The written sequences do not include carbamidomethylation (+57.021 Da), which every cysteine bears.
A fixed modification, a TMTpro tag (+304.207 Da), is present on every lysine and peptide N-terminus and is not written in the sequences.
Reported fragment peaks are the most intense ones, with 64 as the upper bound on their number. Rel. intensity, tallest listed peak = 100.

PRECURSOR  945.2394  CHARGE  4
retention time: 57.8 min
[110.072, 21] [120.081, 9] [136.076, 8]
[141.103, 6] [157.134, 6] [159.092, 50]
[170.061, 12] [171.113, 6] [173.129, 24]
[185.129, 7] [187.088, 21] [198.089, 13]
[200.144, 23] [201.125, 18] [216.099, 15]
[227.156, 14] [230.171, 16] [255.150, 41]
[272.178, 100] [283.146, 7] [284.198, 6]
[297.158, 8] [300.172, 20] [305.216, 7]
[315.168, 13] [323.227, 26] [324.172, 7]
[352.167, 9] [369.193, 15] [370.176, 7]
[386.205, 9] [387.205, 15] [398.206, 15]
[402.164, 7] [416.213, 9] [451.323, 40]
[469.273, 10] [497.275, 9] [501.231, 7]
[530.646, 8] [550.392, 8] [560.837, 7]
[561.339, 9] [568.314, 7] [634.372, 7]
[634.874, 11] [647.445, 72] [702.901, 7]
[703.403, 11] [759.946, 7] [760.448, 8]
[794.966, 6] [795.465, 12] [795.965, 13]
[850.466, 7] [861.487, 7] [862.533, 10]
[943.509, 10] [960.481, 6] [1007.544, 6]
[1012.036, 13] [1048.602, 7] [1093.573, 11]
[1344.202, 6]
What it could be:
* GNKPDFHLAMPTEQAESFYNSFLEQLR (low)
Labelled peaks:
- b5^2, 560.837
- b6^2, 634.372
- b7^2, 702.901
- b9^2, 794.966
- imm. H, 110.072
- imm. F, 120.081
- imm. Y, 136.076
- whole tag, 305.216
- b5^2 M+1, 561.339
- b6^2 M+1, 634.874

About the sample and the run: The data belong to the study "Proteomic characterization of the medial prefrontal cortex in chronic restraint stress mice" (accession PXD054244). The sample under study is from Mus musculus. Experimental condition: material: medial prefrontal cortex. The proteins underwent trypsin digestion. The instrument in this experiment was Orbitrap Fusion Lumos.